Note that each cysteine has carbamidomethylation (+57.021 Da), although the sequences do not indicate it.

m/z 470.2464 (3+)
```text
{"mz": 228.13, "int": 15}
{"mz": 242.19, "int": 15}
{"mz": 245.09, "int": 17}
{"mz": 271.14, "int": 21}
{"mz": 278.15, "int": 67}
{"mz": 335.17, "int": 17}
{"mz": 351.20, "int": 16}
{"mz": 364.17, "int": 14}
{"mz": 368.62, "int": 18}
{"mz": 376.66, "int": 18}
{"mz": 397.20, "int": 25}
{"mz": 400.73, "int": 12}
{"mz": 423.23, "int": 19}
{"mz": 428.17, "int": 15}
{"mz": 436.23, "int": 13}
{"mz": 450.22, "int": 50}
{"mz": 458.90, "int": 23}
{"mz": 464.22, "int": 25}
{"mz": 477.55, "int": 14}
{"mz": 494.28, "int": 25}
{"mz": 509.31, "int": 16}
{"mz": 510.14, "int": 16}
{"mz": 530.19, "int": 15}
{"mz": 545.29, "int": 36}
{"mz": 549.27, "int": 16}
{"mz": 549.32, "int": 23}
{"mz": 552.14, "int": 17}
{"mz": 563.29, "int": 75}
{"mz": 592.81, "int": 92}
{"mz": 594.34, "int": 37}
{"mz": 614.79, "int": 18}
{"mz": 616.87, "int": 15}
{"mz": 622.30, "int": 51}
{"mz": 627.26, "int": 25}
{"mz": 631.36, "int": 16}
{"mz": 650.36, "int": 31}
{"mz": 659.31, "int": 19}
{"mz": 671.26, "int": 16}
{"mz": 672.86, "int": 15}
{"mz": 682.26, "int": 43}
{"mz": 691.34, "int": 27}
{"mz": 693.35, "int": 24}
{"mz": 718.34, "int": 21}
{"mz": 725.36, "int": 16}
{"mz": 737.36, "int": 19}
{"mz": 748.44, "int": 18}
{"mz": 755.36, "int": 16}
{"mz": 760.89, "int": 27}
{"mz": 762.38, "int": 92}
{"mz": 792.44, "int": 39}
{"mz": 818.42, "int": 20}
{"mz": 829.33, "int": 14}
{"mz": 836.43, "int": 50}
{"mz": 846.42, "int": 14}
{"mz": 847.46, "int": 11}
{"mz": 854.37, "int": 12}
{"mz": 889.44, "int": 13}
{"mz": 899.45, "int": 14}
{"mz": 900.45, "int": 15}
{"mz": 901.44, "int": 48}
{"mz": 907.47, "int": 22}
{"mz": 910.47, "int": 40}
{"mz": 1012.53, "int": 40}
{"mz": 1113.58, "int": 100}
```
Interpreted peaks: 278.15 y2 +MK; 464.22 y4 +AD; 563.29 y5 +V; 691.34 y6 +Q; 762.38 y7 +A; 899.45 y8 +H; 450.22 y8++; 1012.53 y9 +L; 1113.58 y10 +T; 592.81 y11++ +A; 397.20 b4; 423.23 int. ATLH; 436.23 int. HAQV; 900.45 y8 isotope
Match: (-17.03)-QIATLHAQVADMK
Match probability: 0.99
Chemical formula: C61H101N17O19S | Mass error: -0.5 ppm | Share of listed intensity explained: 37% | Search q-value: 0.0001 | Source protein: Myosin-9 (MYH9, P35579) | Residues: 1358-1370 | Measured neutral mass: 1407.717 Da

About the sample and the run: The sample was obtained from Homo sapiens. Digestion was done with trypsin. Note that the instrument was timsTOF Pro. Fragment peaks have been charge-reduced to 1+ wherever their charge could be determined.